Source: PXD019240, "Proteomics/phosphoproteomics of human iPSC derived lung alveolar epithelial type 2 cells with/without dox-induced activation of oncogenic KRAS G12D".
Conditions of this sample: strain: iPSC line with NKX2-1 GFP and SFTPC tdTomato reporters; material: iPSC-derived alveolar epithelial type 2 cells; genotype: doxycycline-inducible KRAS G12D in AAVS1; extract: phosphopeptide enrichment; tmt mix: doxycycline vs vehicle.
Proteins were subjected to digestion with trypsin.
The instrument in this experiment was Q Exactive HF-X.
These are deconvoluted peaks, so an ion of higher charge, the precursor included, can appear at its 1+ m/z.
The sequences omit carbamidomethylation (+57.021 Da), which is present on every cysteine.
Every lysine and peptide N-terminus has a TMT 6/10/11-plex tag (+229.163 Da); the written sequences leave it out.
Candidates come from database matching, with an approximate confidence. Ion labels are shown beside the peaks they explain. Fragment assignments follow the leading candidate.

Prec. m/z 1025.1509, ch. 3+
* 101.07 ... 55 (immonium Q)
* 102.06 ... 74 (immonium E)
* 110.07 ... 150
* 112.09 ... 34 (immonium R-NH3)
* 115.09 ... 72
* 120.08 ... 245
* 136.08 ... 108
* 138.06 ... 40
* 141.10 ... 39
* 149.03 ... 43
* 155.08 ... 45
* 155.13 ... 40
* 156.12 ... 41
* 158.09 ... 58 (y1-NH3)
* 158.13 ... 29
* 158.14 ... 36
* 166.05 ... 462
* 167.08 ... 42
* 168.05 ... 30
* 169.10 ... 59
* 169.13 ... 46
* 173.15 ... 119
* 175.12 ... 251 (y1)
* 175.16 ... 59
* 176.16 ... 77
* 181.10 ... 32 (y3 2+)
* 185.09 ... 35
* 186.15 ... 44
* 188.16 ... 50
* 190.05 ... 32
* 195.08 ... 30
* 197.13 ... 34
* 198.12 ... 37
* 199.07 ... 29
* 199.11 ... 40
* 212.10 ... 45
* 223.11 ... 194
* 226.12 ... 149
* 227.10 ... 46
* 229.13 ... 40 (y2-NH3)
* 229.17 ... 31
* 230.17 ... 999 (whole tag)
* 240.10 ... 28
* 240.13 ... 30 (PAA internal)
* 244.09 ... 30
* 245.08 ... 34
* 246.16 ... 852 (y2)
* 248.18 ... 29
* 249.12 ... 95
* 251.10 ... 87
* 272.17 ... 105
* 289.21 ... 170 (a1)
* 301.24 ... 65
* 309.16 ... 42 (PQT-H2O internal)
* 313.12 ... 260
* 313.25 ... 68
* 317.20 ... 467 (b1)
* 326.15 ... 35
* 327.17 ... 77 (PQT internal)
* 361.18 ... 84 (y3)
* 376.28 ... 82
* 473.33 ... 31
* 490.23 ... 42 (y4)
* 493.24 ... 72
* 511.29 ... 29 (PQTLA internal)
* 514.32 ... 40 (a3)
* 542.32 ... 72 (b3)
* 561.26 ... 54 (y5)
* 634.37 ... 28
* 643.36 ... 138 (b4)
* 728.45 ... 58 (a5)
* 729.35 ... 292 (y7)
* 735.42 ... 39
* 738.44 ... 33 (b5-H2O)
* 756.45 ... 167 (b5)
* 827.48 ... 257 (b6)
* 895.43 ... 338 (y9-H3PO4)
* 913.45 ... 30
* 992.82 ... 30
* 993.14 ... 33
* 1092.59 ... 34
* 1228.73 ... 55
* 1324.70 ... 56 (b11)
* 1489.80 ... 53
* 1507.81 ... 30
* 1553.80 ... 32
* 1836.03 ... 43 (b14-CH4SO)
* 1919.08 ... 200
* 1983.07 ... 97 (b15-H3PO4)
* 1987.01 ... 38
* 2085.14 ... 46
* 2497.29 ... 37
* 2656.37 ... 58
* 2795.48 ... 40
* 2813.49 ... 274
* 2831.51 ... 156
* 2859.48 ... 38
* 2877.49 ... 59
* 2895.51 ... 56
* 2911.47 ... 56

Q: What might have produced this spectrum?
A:
  SPQTLAPVGEDAM[+15.9949]KT[+79.9663]PS[+79.9663]PAAEDAR [99%]

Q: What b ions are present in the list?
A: b1, b3, b4, b5, b6 and b11.

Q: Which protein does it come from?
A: Symplekin (SYMPK, Q92797), residues 1243 to 1266.